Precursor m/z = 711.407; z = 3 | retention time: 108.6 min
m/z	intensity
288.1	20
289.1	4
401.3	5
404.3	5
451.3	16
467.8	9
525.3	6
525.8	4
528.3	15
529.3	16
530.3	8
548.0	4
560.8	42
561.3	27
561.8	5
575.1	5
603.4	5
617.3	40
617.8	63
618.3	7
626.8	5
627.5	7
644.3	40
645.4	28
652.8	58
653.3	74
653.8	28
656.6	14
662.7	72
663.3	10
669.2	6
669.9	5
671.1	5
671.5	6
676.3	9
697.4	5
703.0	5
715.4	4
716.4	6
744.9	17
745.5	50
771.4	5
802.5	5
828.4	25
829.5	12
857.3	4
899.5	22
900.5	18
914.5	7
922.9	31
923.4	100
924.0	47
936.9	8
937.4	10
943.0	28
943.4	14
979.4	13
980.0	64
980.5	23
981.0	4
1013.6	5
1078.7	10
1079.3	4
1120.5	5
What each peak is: y_2 (288.1), y_3 (401.3), b_1 (404.3), b_6++ (467.8), y_4 (529.3), b_8++ (560.8), b_9++ (617.8), y_5 (644.3), b_10++ (653.3), y_12++ (656.6), y_6-H2O (697.4), y_6 (715.4), b_12++ (744.9), b_13++ (802.5), y_7 (828.4), y_7 isotope (829.5), y_8 (899.5), b_15++ (923.4), b_16++ (980.0), b_8 (1120.5)
Rank 1: (tmtpro)-VC(cam)LSGLDAIALADQLIR, probability 0.90
Molecular formula: C87[13C]7H163N23[15N]2O28S
Calculated mass: 2131.1996 Da
Matched intensity: 45%
Cleavages seen: 12 of 16
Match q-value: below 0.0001

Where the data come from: The sample was sourced from Streptomyces formicae. Recorded for this sample: material: whole-cell biomass; medium: SFM agar; time: 5 days growth. Protease used: trypsin. Setup: Orbitrap Eclipse, CID. Expect fragment mass errors of up to 0.5 m/z.